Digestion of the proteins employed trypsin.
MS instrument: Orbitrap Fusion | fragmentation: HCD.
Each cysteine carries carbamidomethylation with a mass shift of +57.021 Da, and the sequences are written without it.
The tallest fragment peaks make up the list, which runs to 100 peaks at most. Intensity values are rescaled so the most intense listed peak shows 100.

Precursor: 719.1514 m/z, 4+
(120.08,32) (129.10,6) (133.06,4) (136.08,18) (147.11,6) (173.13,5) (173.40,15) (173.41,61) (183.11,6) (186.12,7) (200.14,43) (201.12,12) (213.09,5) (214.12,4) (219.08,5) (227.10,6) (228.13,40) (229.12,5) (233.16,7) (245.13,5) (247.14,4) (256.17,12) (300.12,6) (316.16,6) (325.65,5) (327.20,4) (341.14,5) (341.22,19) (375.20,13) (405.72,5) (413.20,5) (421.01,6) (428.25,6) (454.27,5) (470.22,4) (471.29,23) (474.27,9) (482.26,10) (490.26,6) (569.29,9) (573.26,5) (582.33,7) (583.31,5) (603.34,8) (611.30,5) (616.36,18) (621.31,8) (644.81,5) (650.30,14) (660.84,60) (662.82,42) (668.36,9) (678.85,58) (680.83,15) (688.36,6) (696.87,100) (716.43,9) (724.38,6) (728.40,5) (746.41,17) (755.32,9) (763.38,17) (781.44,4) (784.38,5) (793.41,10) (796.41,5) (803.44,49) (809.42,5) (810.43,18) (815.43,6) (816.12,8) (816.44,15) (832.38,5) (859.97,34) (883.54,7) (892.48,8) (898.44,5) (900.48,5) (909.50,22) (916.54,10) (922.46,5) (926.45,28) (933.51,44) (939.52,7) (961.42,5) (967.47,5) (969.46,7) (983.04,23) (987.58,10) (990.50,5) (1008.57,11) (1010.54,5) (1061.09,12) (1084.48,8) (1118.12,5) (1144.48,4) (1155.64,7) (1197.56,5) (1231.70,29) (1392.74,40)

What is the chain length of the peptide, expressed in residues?
Number of residues: 26.

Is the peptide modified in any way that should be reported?
No modifications to list.

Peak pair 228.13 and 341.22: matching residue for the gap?
The gap is 113.09, which matches leucine or isoleucine (L/I), residue mass 113.08.

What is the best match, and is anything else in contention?
1. NLISPDLGVVFLNVPENLKNPEPNIK - very high

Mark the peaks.
120.08: immonium F | 129.10: y1-H2O | 147.11: y1 | 173.13: int(IS-CO) | 183.11: int(IS-H2O) | 186.12: int(NV-CO) | 200.14: a2 | 201.12: int(IS) | 213.09: int(PD) | 214.12: int(NV) | 227.10: int(PE) | 228.13: b2 | 229.12: int(DL) | 247.14: int(VF) | 256.17: int(GVV) | 300.12: int(SPD) | 327.20: int(LNV) | 341.14: int(PEN) | 341.22: b3 | 375.20: int(FLN) | 413.20: int(ISPD) | 428.25: b4 | 454.27: y4-NH3 | 471.29: y4 | 474.27: int(VFLN) | 482.26: int(PDLGV) | 582.33: y5-H2O | 583.31: y5-NH3 | 688.36: y12-NH3^2 | 696.87: y12^2 | 746.41: y13^2 | 793.41: b8-NH3 | 803.44: y14^2 | 810.43: b8 | 816.12: y22^3 | 816.44: y22^3 M+1 | 859.97: y15^2 | 892.48: b9-NH3 | 909.50: b9 | 933.51: y16^2 | 939.52: y8 | 983.04: y17^2 | 1008.57: b10 | 1061.09: y19^2 | 1155.64: b11 | 1392.74: y12

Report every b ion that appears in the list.
b2, b3, b4, b8, b9, b10 and b11.

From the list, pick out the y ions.
y1, y4, y8, y12, y13, y14, y15, y16, y17, y19 and y22.

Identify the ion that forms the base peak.
m/z 696.87 is y12^2: the last 12 residues (PENLKNPEPNIK), charge 2+.

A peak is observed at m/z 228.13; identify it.
The peak at m/z 228.13 comes from b2, that is, the first 2 residues (NL), charge 1+.